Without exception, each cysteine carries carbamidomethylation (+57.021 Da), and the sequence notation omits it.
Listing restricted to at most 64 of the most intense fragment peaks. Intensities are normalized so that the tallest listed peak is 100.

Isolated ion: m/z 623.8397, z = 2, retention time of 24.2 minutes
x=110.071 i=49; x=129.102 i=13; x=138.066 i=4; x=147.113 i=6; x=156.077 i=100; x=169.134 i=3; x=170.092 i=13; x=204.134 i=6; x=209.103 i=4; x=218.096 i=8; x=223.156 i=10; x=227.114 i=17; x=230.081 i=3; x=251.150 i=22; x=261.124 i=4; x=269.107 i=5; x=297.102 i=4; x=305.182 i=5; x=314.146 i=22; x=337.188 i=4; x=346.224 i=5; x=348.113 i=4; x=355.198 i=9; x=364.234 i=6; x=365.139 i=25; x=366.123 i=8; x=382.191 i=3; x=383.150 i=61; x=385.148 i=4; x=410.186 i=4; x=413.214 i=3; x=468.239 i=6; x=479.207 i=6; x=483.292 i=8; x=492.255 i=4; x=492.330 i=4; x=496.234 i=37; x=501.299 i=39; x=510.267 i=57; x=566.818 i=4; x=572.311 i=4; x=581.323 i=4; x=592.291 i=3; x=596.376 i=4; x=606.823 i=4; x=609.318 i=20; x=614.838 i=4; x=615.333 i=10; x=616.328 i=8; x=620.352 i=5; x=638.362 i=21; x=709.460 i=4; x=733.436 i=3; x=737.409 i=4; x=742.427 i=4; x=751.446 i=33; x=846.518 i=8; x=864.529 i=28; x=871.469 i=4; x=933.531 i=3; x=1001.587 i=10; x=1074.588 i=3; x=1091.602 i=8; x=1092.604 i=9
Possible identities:
  NMHLLKPVSAH - secure, 99%
Chemical formula: C55H91N17O14S | Calculated mass: 1245.6652 Da | Mass error: -0.3 ppm | Matched intensity: 85% | Cleavages seen: 10 of 10 | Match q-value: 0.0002 | Precursor neutral mass: 1245.665 Da | Specificity: one end was not made by the enzyme
Fragment annotation: immonium H 110.07; y1-H2O 138.07; y1 156.08; y2-H2O 209.10; a2 218.10; HL-CO internal 223.16; y2 227.11; HL internal 251.15; MH internal 269.11; y3 314.15; PVSA internal 355.20; HLL internal 364.23; b3-H2O 365.14; b3-NH3 366.12; MHL internal 382.19; b3 383.15; y4 413.21; a4 468.24; b4-NH3 479.21; y5-H2O 492.26; HLLK internal 492.33; b4 496.23; y9(2+) 501.30; y5 510.27; y10(2+) 566.82; a5 581.32; b5-NH3 592.29; b5 609.32; p-H2O(2+) 614.84; p-NH3(2+) 615.33; y6-H2O 620.35; y6 638.36; y7-H2O 733.44; b6 737.41; y7 751.45; y8-H2O 846.52; y8 864.53; b8 933.53; y9 1001.59; b10 1091.60; b10 13C 1092.60

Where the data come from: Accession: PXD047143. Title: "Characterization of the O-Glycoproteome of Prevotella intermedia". organism=Prevotella intermedia ATCC 25611 = DSM 20706. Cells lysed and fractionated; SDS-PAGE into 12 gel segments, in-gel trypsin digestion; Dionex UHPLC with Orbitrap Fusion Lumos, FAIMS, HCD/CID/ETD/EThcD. Sample conditions: strain: ATCC 25611. Digested with trypsin. The mass spectrometer used for acquisition was Orbitrap Fusion Lumos.